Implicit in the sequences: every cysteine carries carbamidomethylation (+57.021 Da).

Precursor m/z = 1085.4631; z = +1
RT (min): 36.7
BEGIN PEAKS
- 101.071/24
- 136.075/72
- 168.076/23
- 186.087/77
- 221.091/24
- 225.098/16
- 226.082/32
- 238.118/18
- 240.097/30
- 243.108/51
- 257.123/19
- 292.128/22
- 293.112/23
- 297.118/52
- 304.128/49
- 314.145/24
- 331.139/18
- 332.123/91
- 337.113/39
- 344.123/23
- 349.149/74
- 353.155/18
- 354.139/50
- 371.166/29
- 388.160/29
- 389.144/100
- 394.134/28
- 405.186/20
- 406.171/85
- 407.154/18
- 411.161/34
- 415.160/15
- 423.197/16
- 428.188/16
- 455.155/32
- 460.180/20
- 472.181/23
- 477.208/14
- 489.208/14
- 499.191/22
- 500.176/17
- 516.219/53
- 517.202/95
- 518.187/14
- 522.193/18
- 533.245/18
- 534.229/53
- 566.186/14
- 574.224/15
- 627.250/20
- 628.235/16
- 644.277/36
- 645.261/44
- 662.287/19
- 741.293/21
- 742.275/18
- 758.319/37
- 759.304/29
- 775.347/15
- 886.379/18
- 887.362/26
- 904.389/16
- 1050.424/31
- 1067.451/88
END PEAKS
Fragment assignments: 101.07 (a1), 136.08 (Y immonium), 186.09 (b2), 221.09 (int GY), 243.11 (int QN), 257.12 (int QQ), 292.13 (y2-H2O), 314.15 (int GQQ), 349.15 (b3), 371.17 (int QQN), 388.16 (b4-H2O), 389.14 (b4-NH3), 406.17 (b4), 428.19 (int GQQN), 477.21 (int YGQQ), 516.22 (b5-H2O), 517.20 (b5-NH3), 534.23 (b5), 644.28 (b6-H2O), 645.26 (b6-NH3), 662.29 (b6), 758.32 (b7-H2O), 759.30 (b7-NH3), 886.38 (b8-H2O), 887.36 (b8-NH3), 904.39 (b8), 1067.45 (parent-H2O)
Rank 1: QGYGQQNQY
Estimated confidence: 99%
Mods: none
Elemental formula: C46H64N14O17
Backbone bonds with an ion: 6 of 8
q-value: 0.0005
Source protein: RNA-binding protein FUS (FUS, P35637)
Observed mass: 1084.456 Da

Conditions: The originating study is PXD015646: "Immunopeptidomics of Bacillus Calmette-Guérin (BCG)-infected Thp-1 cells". These are peptides measured without any protease digest. Which instrument? Orbitrap Fusion Lumos.